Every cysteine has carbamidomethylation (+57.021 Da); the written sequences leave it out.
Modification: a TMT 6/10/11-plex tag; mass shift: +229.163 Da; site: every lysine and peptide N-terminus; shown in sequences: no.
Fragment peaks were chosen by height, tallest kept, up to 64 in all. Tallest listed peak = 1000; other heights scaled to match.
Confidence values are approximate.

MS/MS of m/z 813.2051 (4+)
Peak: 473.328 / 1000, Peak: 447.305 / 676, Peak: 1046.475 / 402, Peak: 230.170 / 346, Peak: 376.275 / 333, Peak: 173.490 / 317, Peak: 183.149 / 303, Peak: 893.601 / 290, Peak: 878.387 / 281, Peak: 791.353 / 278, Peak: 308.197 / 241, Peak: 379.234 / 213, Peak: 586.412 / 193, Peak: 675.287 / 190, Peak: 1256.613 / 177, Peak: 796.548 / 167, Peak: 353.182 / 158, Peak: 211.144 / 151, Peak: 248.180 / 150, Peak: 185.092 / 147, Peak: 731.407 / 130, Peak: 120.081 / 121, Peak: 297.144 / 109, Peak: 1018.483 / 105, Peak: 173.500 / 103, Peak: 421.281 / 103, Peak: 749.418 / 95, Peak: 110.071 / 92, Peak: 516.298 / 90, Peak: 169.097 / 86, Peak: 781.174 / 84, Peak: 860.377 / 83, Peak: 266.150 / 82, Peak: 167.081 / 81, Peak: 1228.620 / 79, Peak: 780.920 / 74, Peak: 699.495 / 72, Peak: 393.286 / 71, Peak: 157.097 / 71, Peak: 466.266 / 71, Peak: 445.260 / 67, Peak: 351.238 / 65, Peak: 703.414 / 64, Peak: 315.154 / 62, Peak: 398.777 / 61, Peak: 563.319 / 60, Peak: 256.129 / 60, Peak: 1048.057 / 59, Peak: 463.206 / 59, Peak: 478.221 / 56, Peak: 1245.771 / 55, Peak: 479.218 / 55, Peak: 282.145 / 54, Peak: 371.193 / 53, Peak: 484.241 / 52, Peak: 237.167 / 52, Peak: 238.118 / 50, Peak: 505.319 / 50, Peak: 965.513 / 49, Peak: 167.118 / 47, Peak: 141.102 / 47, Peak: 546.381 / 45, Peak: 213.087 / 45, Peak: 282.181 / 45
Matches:
1. AGSACDSPAPIPSVSPPLAPSPAPPLLPK (90%)
Formula: C142[13C]8H243N33[15N]2O42S
Calculated mass: 3248.7885 Da
Error: +0.9 ppm
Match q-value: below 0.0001
Residues whose order the peaks leave open: A1-S3, C5-D6, P8-A9, P10-I11, P12-A19, P20-A23
Marked peaks:
int PA-CO: 141.102
int SP-CO: 157.097
int SP-H2O: 167.081
int PA: 169.097
int PI-CO: 183.149
int SP: 185.092
int PI: 211.144
whole tag: 230.170
y2++: 237.167
int SPA-H2O: 238.118
int SPA: 256.129
int PAP: 266.150
int SPP: 282.145
int API: 282.181
int PIP: 308.197
int SPAP: 353.182
int PSVS: 371.193
y1+: 376.275
int PAPI: 379.234
y5++: 398.777
int PPLL: 421.281
b3+: 445.260
y6++: 447.305
int PLAPS: 466.266
y2+: 473.328
b4+: 516.298
int PAPIPS: 563.319
y3+: 586.412
y4+: 699.495
b6+: 791.353
y5+: 796.548
b7-H2O+: 860.377
b7+: 878.387
y6+: 893.601
a9+: 1018.483
b9+: 1046.475
a11+: 1228.620
y10+: 1245.771
b11+: 1256.613

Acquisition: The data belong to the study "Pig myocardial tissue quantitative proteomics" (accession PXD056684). Derived from Sus scrofa domesticus. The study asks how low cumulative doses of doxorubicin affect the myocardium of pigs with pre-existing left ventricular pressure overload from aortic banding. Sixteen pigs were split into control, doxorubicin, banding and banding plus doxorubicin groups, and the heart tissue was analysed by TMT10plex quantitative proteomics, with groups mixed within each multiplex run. Conditions of this sample: strain: Large White; material: myocardial tissue. Digestion was done with trypsin. The instrument in this experiment was Orbitrap Fusion; ions were fragmented by HCD.